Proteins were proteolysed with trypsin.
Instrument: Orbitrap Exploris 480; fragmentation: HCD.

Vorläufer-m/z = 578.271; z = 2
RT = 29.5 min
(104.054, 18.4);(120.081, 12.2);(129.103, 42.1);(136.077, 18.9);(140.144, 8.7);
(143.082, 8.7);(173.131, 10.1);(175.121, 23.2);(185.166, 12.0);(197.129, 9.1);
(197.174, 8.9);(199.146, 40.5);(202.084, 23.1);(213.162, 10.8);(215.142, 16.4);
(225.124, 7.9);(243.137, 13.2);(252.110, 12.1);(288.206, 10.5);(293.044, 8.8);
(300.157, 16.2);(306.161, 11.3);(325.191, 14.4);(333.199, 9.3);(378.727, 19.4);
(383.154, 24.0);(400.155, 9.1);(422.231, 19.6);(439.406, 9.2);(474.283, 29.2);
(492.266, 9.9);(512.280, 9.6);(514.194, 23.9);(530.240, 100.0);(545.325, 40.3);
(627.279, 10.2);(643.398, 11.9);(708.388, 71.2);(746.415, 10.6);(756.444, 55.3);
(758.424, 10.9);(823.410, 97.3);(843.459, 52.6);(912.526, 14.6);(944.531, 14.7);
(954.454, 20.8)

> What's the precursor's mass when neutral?
The value is 1154.527 Da, the product of (m/z − 1.00728) and 2.

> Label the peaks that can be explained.
175.12 -> y1, 288.21 -> y2, 474.28 -> y3, 545.33 -> y4, 708.39 -> y5, 823.41 -> y6, 954.45 -> y7, 202.08 -> b3, 104.05 -> immonium M, 136.08 -> immonium Y

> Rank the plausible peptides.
{"GGSMDYAWLR": "99%"}

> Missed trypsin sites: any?
Count: 0.

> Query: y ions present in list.
y1, y2, y3, y4, y5, y6 and y7.

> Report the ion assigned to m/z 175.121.
m/z 175.121 is y1: the last residue (R), charge 1+.